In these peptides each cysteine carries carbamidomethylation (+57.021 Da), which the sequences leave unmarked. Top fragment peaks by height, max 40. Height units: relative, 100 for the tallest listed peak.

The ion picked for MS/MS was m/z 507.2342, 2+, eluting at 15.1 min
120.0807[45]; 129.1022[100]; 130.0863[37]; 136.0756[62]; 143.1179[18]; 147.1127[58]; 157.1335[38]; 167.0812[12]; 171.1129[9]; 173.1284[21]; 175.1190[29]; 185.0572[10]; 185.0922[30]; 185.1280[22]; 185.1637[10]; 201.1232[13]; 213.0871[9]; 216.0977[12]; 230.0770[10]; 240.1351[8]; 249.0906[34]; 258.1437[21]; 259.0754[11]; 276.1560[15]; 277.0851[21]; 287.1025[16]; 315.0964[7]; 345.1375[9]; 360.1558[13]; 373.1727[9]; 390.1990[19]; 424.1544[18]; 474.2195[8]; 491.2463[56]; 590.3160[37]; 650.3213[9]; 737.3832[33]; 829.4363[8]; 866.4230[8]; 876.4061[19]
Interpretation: M[+15.9949]EFVTNEK - very strong, 99%
Precursor error: +0.3 ppm | Intensity explained: 65% | Cleavages seen: 7 of 7 | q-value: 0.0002 | Neutral mass: 1012.454 Da
Peak labels:
129.1022: y1-H2O
147.1127: y1
491.2463: y4
120.0807: immonium F
130.0863: y1-NH3
590.3160: y5
249.0906: a2
737.3832: y6
173.1284: int. VT-CO
277.0851: b2
258.1437: y2-H2O
390.1990: y3
424.1544: b3
276.1560: y2
201.1232: int. VT
360.1558: b3-CH4SO
216.0977: int. TN
259.0754: b2-H2O
213.0871: b2-CH4SO
373.1727: y3-NH3
866.4230: y7
474.2195: y4-NH3

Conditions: The protease here was trypsin. Fragmentation by HCD; spectra measured on Q Exactive HF.